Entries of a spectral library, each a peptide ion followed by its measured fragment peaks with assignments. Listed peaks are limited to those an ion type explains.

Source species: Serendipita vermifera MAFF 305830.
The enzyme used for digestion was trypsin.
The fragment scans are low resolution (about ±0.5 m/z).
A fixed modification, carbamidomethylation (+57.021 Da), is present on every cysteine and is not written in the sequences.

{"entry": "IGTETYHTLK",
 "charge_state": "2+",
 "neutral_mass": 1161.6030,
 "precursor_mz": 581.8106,
 "ions": [[361.5, 3, "y3"], [446.5, 2, "y7++"], [488.1, 25, "y8-H2O++"], [496.8, 11, "y8++"], [498.3, 5, "y4"], [573.1, 100, "precursor-H2O++"], [647.4, 2, "b6-H2O"], [661.5, 7, "y5"], [662.3, 2, "y5 iso1"], [762.3, 12, "y6"], [763.3, 4, "y6 iso1"], [891.6, 4, "y7"], [903.4, 2, "b8"], [992.5, 2, "y8"], [1016.7, 4, "b9"]]}
Reliability: almost certain, 99%

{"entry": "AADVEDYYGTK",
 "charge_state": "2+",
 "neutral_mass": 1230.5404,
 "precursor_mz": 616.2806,
 "ions": [[258.2, 17, "b3"], [329.3, 13, "a4"], [357.2, 13, "b4"], [468.3, 11, "y4"], [486.2, 10, "b5"], [487.4, 3, "b5 iso1"], [545.3, 4, "y9++"], [583.3, 3, "b6-H2O"], [601.3, 3, "b6"], [607.6, 47, "precursor-H2O++"], [631.2, 5, "y5"], [746.3, 33, "y6"], [747.4, 10, "y6 iso1"], [764.2, 3, "b7"], [875.5, 100, "y7"], [876.5, 18, "y7 iso1"], [927.3, 7, "b8"], [974.3, 24, "y8"], [975.5, 6, "y8 iso1"], [984.3, 7, "b9"], [1067.5, 4, "b10-H2O"], [1085.4, 6, "b10"], [1089.4, 29, "y9"], [1090.3, 10, "y9 iso1"]]}
Reliability: almost certain, 99%